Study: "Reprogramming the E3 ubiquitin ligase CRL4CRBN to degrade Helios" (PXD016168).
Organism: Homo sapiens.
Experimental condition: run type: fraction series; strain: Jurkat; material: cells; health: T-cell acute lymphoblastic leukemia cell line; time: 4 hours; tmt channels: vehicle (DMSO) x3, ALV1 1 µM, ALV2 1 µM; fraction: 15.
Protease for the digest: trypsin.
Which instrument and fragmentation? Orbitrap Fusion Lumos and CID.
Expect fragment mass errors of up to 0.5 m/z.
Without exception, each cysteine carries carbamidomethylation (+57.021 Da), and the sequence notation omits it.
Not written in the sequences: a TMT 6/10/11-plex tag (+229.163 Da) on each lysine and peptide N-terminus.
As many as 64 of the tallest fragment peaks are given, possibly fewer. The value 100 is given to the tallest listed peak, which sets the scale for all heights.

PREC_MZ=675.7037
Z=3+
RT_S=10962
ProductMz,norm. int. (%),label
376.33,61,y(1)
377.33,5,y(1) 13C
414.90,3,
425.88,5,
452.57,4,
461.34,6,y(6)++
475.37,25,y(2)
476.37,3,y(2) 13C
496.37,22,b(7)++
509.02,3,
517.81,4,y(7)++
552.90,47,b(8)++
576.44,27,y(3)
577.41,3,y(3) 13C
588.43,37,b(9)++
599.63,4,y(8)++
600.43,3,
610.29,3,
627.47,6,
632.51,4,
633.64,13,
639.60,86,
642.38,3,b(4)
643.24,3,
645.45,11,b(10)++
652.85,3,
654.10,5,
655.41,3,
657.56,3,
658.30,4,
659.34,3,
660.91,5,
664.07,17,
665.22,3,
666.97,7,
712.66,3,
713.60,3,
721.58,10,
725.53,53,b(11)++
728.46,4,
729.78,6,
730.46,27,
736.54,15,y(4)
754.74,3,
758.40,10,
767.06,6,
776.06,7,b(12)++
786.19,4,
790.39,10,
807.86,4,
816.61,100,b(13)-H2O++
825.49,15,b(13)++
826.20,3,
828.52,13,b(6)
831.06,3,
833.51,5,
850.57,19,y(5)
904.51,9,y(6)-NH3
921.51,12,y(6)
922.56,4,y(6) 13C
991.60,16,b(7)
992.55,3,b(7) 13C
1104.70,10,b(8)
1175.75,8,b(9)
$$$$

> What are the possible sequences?
LPAMADYIANCTVK
Estimated confidence: high
Also possible: none found

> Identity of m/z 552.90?
The peak at m/z 552.90 comes from b(8)++, that is, the first 8 residues (LPAMADYI), charge 2+.

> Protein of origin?
AT-rich interactive domain-containing protein 5B (ARID5B, Q14865), residues 616 to 629.

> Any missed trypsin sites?
It has none.

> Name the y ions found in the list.
y1, y2, y3, y4, y5, y6, y7 and y8.